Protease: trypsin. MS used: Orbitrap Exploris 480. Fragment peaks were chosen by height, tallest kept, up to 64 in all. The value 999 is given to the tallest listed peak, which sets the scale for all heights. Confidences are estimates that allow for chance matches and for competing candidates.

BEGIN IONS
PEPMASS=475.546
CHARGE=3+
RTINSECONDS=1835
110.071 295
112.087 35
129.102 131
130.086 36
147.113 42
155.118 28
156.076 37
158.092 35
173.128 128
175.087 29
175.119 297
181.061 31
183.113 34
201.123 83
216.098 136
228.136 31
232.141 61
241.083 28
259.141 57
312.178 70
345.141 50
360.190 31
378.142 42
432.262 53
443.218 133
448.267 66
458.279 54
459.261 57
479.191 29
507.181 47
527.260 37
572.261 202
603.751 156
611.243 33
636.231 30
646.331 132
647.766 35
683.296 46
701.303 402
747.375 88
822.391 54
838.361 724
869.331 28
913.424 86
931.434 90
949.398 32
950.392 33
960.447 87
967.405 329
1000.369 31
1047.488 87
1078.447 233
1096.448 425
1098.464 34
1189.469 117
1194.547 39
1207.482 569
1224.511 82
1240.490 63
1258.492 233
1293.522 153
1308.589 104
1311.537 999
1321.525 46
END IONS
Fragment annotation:
110.07  immonium H
112.09  immonium R-NH3
158.09  y1-NH3
173.13  a2
175.12  y1
183.11  b2-H2O
201.12  b2
216.10  int(SQ)
312.18  y2
345.14  int(SQE)
443.22  y3
572.26  y4
603.75  y9-H2O^2
683.30  y5-H2O
701.30  y5
838.36  y6
949.40  y7-H2O
967.41  y7
1096.45  y8
1207.48  y9-NH3
1224.51  y9
1293.52  y10-H2O
1311.54  y10
Putative peptide: LSQEEHEEMHR, almost certain
Mods: none; Explained intensity: 68%; Bond coverage: 10 of 10; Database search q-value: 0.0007; Observed mass: 1423.616 Da